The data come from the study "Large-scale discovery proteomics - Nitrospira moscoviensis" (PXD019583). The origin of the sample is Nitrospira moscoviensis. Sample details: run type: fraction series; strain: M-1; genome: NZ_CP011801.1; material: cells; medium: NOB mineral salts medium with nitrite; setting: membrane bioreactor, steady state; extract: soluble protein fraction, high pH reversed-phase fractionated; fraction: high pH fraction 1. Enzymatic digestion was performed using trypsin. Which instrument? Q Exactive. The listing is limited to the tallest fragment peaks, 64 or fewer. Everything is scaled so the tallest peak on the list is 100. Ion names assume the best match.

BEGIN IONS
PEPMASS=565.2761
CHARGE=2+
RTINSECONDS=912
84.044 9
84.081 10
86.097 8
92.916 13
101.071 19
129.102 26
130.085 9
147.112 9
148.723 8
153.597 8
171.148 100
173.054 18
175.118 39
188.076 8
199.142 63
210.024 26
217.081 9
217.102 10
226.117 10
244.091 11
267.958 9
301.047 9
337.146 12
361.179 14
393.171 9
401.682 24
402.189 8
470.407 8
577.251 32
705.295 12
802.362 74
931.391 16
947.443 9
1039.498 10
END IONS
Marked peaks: {"175.118": "y1", "361.179": "y3", "577.251": "y5", "802.362": "y7", "401.682": "y7²⁺", "931.391": "y8", "199.142": "b2", "393.171": "y7-NH3²⁺", "171.148": "a2", "217.081": "int. SE", "226.117": "int. PQ", "84.044": "imm. E-H2O", "101.071": "imm. Q"}
Candidate sequences:
#1 VVEPQSEADR (99%)
Elemental formula: C46H76N14O19 | Calculated mass: 1128.5411 Da | Precursor error: -3.1 ppm | Matched intensity: 63% | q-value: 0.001 | Protein match: 6-phosphogluconolactonase (pgl, A0A0K2G6Y4) | Residues: 213-222